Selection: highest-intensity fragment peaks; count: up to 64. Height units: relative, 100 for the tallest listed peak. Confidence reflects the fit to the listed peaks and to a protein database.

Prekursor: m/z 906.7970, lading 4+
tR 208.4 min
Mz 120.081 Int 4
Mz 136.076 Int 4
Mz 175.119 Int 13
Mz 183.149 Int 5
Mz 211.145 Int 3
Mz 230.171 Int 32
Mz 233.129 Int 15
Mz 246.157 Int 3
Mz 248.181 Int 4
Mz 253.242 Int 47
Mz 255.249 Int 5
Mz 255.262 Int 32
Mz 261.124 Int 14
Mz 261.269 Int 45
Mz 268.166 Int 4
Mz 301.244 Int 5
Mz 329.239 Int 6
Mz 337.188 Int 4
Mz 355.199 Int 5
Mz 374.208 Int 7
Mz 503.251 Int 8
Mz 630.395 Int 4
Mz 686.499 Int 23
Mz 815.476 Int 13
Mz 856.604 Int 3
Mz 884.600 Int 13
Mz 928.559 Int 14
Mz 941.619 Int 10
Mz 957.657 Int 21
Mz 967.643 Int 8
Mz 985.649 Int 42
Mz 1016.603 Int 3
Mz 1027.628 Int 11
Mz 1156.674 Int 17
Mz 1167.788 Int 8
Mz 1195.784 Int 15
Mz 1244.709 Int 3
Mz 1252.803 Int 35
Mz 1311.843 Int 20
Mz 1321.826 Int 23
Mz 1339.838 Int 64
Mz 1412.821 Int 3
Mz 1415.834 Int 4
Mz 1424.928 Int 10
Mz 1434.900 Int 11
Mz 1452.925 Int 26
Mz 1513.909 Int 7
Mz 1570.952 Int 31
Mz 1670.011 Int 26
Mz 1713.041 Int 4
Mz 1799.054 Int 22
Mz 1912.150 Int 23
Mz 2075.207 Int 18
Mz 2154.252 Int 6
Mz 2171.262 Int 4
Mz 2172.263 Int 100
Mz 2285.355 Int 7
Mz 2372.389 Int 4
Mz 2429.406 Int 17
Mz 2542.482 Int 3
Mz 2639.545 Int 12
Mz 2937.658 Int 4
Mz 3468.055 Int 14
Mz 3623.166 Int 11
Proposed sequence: (tmt)-VK(tmt)PTTPLGSLPYLEVGK(tmt)EVLGQSLAIAR (99%)
PTMs: a TMT 6/10/11-plex tag on the N-terminus, a TMT 6/10/11-plex tag on K2 and a TMT 6/10/11-plex tag on K17 | Elemental formula: C158[13C]12H286N37[15N]3O45 | Error: -1.3 ppm | Matched intensity: 79% | Backbone bonds with an ion: 21 of 27 | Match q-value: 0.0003 | Protein match: Glutathione S-transferase sigma 2 (J7IEQ6) | Protein positions: 43-70 | Organism: Mytilus galloprovincialis | Measured neutral mass: 3623.159 Da | Order not shown by the fragments: P3-T4, G16-K17, G21-Q22, S23-I26
Assigned peaks: imm Y = 136.076; y1 = 175.119; int(PL-CO) = 183.149; int(PL) = 211.145; intact tag = 230.171; int(PY-CO) = 233.129; y2 = 246.157; int(PY) = 261.124; int(PLG) = 268.166; a1 = 301.244; b1 = 329.239; int(PLGS) = 355.199; int(LPY) = 374.208; int(PYLE) = 503.251; y6 = 630.395; b2 = 686.499; y8 = 815.476; a4 = 856.604; b4 = 884.600; y9 = 928.559; a5 = 957.657; b5-H2O = 967.643; b5 = 985.649; y10 = 1027.628; y11 = 1156.674; a7 = 1167.788; b7 = 1195.784; b8 = 1252.803; a9 = 1311.843; b9-H2O = 1321.826; b9 = 1339.838; y25-NH3(2+) = 1412.821; a10 = 1424.928; b10-H2O = 1434.900; b10 = 1452.925; y13 = 1570.952; y14 = 1670.011; b12 = 1713.041; y15 = 1799.054; y16 = 1912.150; y17 = 2075.207; y18-H2O = 2154.252; y18 = 2172.263; y19 = 2285.355; y20 = 2372.389; y21 = 2429.406; y22 = 2542.482; y23 = 2639.545

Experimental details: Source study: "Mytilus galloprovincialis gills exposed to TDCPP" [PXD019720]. The sample derives from Mytilus galloprovincialis. Peptides were produced with trypsin as the protease. Mass spectrometer: LTQ Orbitrap Elite.